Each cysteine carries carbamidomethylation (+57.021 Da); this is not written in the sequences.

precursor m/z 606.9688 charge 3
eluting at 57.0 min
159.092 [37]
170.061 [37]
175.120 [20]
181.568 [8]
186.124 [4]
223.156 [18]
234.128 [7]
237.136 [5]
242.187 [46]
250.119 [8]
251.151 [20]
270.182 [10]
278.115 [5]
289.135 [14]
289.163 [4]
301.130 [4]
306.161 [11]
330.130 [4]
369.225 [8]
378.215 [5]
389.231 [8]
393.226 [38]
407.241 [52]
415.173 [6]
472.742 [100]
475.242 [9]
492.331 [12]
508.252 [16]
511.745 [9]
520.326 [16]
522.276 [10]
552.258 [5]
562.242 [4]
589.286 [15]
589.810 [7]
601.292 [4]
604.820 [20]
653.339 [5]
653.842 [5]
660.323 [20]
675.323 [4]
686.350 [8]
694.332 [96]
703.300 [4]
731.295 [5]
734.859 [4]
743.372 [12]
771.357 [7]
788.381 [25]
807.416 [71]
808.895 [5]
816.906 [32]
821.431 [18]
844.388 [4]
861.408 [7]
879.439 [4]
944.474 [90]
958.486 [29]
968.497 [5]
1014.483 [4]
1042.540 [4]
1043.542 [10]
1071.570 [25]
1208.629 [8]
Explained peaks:
y1 175.120
y2 289.163
y3 475.242
y4 589.286
y5 660.323
y6 788.381
y7 958.486
y8 1071.570
y9 1208.629
y9++ 604.820
y10++ 686.350
y11++ 743.372
y12++ 816.906
b6 861.408
y6-NH3 771.357
y11-NH3++ 734.859
b5-NH3 731.295
b7-NH3 1014.483
a2 306.161
parent-NH3+++ 601.292
NYH internal 415.173
FNYH internal 562.242
imm. W 159.092
Suggested sequence: WFNYHLK(ac)QANWNR
ID confidence: 99%
Modified residues: acetylation on K7; Chemical formula: C86H115N25O20; Monoisotopic mass: 1817.8750 Da; Intensity explained: 28%; Bond coverage: 12 of 12; Protein: Fimbrin (SAC6, P32599); Organism: Saccharomyces cerevisiae; Order not shown by the fragments: none

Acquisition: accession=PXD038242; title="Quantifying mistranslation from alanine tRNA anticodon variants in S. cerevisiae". The sample was prepared from Saccharomyces cerevisiae. The sample: material: cells; medium: medium lacking leucine and uracil. The sample was digested using trypsin. Setup: Orbitrap Eclipse, HCD.